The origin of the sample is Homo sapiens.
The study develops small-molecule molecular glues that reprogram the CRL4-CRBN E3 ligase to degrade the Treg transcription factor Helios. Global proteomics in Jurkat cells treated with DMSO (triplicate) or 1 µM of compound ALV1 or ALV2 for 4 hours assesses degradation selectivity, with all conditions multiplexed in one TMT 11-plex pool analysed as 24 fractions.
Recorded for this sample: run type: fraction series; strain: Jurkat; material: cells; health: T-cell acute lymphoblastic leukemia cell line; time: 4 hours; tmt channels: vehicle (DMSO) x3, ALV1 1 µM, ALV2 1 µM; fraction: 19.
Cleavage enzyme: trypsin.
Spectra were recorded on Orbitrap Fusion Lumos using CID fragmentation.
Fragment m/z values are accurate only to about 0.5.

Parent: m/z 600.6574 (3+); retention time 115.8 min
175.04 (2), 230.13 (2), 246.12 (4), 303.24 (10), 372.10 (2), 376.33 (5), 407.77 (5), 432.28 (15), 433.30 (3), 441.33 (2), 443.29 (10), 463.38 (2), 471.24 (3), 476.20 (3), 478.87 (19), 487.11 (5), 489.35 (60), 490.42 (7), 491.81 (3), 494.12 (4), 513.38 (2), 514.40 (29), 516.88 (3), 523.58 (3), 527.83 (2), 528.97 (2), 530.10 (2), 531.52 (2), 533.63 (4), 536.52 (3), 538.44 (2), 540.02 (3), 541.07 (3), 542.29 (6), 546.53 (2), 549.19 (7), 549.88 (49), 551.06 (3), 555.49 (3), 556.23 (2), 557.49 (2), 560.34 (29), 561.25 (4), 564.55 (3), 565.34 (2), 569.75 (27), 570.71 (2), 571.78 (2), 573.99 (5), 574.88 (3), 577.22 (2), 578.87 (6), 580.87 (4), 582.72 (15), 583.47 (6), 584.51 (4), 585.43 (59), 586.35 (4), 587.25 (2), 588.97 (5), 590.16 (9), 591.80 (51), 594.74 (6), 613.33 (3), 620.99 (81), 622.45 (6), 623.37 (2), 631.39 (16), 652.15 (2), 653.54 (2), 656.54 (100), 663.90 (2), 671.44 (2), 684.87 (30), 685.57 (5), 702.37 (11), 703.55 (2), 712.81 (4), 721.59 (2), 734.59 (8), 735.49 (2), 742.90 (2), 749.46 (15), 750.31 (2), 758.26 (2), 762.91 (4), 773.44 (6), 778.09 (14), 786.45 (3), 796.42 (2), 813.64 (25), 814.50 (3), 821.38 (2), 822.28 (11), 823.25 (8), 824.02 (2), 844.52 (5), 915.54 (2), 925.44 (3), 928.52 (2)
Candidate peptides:
  (tmt)-GTAAAAAAAAAAAAAGEGAR: 99%
Modified residues: a TMT 6/10/11-plex tag on the N-terminus | Elemental formula: C71[13C]4H127N24[15N]O26 | Calculated monoisotopic mass: 1798.9489 Da | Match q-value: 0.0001 | Organism: Homo sapiens | Neutral mass: 1798.950 Da | Stretches of unproven order: G1-A3
Explained peaks:
246.12  y2
303.24  y3
432.28  y4
433.30  y4 M+1
441.33  b3-H2O
443.29  b9++
471.24  y5-H2O
478.87  b10++
489.35  y5
490.42  y5 M+1
514.40  b11++
542.29  y6-H2O
549.88  b12++
560.34  y6
561.25  y6 M+1
585.43  b13++
613.33  y7-H2O
620.99  b14++
631.39  y7
656.54  b15++
671.44  y17++
684.87  b16++
702.37  y8
703.55  y8 M+1
749.46  b17++
773.44  y9
778.09  b18++
813.64  b19++
844.52  y10
915.54  y11